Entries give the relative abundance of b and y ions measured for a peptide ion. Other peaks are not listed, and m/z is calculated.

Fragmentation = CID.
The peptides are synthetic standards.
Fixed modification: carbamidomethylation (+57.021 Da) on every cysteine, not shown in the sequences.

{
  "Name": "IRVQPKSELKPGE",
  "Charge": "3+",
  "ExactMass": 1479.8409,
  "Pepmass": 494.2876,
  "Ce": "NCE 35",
  "MZ": [148.06, 185.13, 205.08, 215.62, 249.16, 270.19, 297.69, 302.13, 336.68, 361.74, 369.26, 380.20, 405.25, 430.23, 444.25, 469.77, 497.32, 526.32, 543.31, 556.80, 590.36, 594.37, 606.34, 638.89, 667.40, 672.36, 684.39, 722.47, 759.39, 809.50, 887.48, 938.54, 984.54, 1051.63],
  "abundance": [60, 40, 40, 20, 60, 190, 110, 619, 20, 160, 160, 50, 260, 180, 80, 549, 649, 110, 430, 60, 999, 120, 100, 30, 150, 250, 70, 390, 859, 10, 30, 40, 20, 90],
  "ion": ["y1+", "b3++", "y2+", "y4++", "b4++", "b2+", "b5++", "y3+", "y6++", "b6++", "b3+", "y7++", "b7++", "y4+", "y8++", "b8++", "b4+", "b9++", "y5+", "y10++", "b10++", "b5+", "y11++", "b11++", "b12++", "y6+", "y12++", "b6+", "y7+", "b7+", "y8+", "b8+", "y9+", "b9+"]
}

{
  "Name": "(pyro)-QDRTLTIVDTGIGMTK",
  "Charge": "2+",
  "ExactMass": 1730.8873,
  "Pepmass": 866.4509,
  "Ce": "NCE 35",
  "MZ": [248.16, 379.20, 383.17, 436.22, 455.75, 484.22, 513.27, 549.31, 563.79, 592.30, 597.30, 606.33, 624.85, 648.84, 675.37, 677.35, 698.35, 707.38, 753.42, 793.40, 810.93, 811.43, 822.40, 910.50, 921.47, 1025.53, 1034.56, 1126.57, 1135.60, 1183.60, 1248.69, 1296.68, 1349.73, 1353.70, 1484.74, 1585.79],
  "abundance": [20, 40, 30, 160, 50, 40, 10, 40, 20, 20, 50, 90, 20, 10, 20, 50, 60, 859, 280, 60, 30, 230, 260, 270, 150, 999, 60, 100, 60, 160, 30, 180, 20, 110, 120, 70],
  "ion": ["y2+", "y3+", "b3+", "y4+", "b8++", "b4+", "b9++", "y5+", "b10++", "b11++", "b5+", "y6+", "y12++", "b12++", "y13++", "b13++", "b6+", "y7+", "y14++", "b15++", "y15++", "b7+", "y8+", "b8+", "y9+", "b9+", "y10+", "b10+", "y11+", "b11+", "y12+", "b12+", "y13+", "b13+", "b14+", "b15+"]
}

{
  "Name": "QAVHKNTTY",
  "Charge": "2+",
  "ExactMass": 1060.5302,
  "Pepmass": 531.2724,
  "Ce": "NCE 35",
  "MZ": [431.72, 440.74, 626.31, 763.37],
  "abundance": [999, 666, 333, 666],
  "ion": ["y7++", "b8++", "y5+", "y6+"]
}

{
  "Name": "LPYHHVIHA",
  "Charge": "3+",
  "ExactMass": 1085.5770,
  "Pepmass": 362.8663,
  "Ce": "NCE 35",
  "MZ": [211.14, 227.11, 288.67, 340.20, 357.20, 438.73, 439.27, 487.25, 499.27, 511.27, 576.33],
  "abundance": [20, 20, 60, 20, 20, 150, 70, 999, 30, 10, 20],
  "ion": ["b2+", "y2+", "y5++", "y3+", "y6++", "y7++", "y4+", "y8++", "b8++", "b4+", "y5+"]
}

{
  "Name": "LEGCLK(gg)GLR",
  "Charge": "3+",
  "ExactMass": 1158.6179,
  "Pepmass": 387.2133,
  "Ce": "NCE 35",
  "MZ": [175.12, 243.13, 288.20, 294.18, 300.16, 345.22, 350.73, 408.21, 430.74, 459.25, 460.19, 523.77, 573.27, 587.36, 700.45],
  "abundance": [50, 190, 40, 140, 20, 290, 60, 30, 60, 999, 170, 310, 70, 50, 20],
  "ion": ["y1+", "b2+", "y2+", "y4++", "b3+", "y3+", "y5++", "b6++", "y6++", "y7++", "b4+", "y8++", "b5+", "y4+", "y5+"]
}

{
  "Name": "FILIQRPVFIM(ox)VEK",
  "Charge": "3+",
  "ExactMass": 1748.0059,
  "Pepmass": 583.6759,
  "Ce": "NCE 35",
  "MZ": [261.16, 374.24, 487.33, 567.82, 631.85, 688.39, 744.93, 801.48, 978.53],
  "abundance": [90, 40, 20, 30, 130, 100, 999, 20, 10],
  "ion": ["b2+", "b3+", "b4+", "y9++", "y10++", "y11++", "y12++", "y13++", "y8+"]
}

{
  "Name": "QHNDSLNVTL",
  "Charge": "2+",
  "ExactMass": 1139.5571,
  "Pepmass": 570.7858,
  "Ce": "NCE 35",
  "MZ": [233.15, 332.22, 405.18, 446.26, 454.71, 495.19, 505.24, 559.34, 695.31, 809.35, 908.42, 1009.47],
  "abundance": [450, 40, 50, 410, 250, 20, 999, 10, 110, 140, 779, 20],
  "ion": ["y2+", "y3+", "b7++", "y4+", "b8++", "b4+", "b9++", "y5+", "b6+", "b7+", "b8+", "b9+"]
}

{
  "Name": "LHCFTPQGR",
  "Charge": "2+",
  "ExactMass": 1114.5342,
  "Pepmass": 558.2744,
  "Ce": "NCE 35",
  "MZ": [232.14, 251.15, 411.18, 433.20, 457.25, 501.73, 659.30, 705.37, 865.40, 884.41],
  "abundance": [10, 400, 180, 10, 180, 360, 90, 260, 999, 20],
  "ion": ["y2+", "b2+", "b3+", "y7++", "y4+", "y8++", "b5+", "y6+", "y7+", "b7+"]
}

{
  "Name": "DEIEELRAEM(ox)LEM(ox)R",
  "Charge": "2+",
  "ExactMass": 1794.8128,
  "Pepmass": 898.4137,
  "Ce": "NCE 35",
  "MZ": [322.15, 590.79, 655.32, 711.32, 776.38, 840.90, 885.43, 911.40, 1085.51, 1345.63, 1474.67, 1621.71],
  "abundance": [100, 200, 100, 150, 599, 999, 100, 50, 300, 50, 450, 50],
  "ion": ["y2+", "y9++", "y10++", "y5+", "y12++", "y13++", "b7+", "y7+", "b9+", "b11+", "b12+", "b13+"]
}